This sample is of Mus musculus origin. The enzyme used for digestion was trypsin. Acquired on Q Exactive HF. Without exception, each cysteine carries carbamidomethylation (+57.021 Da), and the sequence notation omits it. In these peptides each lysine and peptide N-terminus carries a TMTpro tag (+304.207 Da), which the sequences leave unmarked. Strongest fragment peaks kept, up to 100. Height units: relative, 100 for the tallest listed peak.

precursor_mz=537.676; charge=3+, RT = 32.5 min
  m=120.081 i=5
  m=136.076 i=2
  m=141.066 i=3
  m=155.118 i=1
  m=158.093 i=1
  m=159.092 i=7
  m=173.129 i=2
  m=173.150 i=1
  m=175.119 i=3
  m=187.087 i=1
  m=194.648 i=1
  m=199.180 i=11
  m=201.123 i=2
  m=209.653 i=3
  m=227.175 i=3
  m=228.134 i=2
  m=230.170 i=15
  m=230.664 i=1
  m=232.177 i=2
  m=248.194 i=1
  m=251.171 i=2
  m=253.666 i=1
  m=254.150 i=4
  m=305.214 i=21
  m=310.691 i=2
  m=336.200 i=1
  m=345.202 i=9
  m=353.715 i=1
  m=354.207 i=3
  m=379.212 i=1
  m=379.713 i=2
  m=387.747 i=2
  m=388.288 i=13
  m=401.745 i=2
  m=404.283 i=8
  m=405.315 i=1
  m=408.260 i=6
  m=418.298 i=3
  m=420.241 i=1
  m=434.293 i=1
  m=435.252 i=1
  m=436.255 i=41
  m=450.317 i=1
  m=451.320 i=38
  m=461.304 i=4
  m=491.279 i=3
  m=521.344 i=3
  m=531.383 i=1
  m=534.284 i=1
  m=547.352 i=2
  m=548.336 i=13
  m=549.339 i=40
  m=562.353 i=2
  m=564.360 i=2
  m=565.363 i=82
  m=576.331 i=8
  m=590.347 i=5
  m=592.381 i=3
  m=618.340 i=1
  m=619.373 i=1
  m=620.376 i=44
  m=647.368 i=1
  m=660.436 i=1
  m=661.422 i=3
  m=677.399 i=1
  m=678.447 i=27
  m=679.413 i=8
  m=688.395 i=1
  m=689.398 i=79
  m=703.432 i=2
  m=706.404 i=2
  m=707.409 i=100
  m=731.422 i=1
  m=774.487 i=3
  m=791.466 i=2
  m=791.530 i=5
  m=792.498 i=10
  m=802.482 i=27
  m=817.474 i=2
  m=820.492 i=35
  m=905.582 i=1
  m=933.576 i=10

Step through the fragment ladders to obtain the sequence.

The precursor, m/z 537.676 with charge state 3+, has neutral mass 1610.006 Da.

y ladder from the C-terminus, baseline water + proton = 19.018:
y1 451.320: +432.302 = K(+304.21)
y2 565.363: +114.043 = N
y3 678.447: +113.084 = L/I
y4 791.530: +113.083 = L/I
MH+ minus the last y ion: 819.48 = an unread stretch

For the b series, read from the N-terminus and start from a proton (1.007):
b1 436.255: +435.248 = M with the terminal +304.21
b2 549.339: +113.084 = L/I
b3 620.376: +71.037 = A
b4 707.409: +87.033 = S
b5 820.492: +113.083 = L/I
b6 933.576: +113.084 = L/I
Between the last b ion and the whole peptide (MH+ - H2O): 659.43 = an unread stretch

The matched peptide is MLASILINK, calculated mass 1610.009 Da. These steps cannot tell L from I.

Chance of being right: 99%
Explained peaks: {"173.129": "int SI-CO", "199.180": "int IL-CO", "201.123": "int SI", "227.175": "int IL", "228.134": "int IN", "305.214": "tag ion", "408.260": "a1", "434.293": "y1-NH3", "436.255": "b1", "451.320": "y1", "521.344": "a2", "547.352": "y2-H2O", "548.336": "y2-NH3", "549.339": "b2", "565.363": "y2", "592.381": "a3", "620.376": "b3", "660.436": "y3-H2O", "661.422": "y3-NH3", "678.447": "y3", "679.413": "a4", "689.398": "b4-H2O", "707.409": "b4", "791.530": "y4", "792.498": "a5", "802.482": "b5-H2O", "820.492": "b5", "905.582": "a6", "933.576": "b6"}